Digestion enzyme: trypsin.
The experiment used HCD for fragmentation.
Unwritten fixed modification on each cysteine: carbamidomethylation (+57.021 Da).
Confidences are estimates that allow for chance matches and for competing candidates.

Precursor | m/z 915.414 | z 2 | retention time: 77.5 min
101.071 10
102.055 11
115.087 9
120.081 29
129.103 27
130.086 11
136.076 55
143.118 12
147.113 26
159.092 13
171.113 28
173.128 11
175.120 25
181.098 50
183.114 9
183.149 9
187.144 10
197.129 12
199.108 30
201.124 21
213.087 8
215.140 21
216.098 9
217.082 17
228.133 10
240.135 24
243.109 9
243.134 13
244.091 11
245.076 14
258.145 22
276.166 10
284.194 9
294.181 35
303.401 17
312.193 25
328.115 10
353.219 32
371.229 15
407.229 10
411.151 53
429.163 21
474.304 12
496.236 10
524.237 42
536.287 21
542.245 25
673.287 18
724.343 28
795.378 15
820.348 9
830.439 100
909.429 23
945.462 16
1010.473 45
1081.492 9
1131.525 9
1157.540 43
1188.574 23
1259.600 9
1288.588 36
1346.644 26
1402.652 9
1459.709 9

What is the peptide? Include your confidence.
DDPTLMFTNAGMNQFK
Confidence: 99%
Other contenders: none

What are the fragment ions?
147.113 -> y1, 294.181 -> y2, 536.287 -> y4, 724.343 -> y6, 795.378 -> y7, 909.429 -> y8, 1010.473 -> y9, 1157.540 -> y10, 1288.588 -> y11, 328.115 -> b3, 429.163 -> b4, 542.245 -> b5, 673.287 -> b6, 820.348 -> b7, 129.103 -> y1-H2O, 130.086 -> y1-NH3, 411.151 -> b4-H2O, 524.237 -> b5-H2O, 243.109 -> internal NAG, 312.193 -> internal PTL, 101.071 -> imm. Q, 120.081 -> imm. F
Likely also present: AVSIISAGWDPGSDSIVR, 2+, precursor 915.48. Ions: 171.113 -> b2, 175.120 -> y1, 258.145 -> b3, 371.229 -> b4, 474.304 -> y4, 830.439 -> y8, 945.462 -> y9, 1259.600 -> y12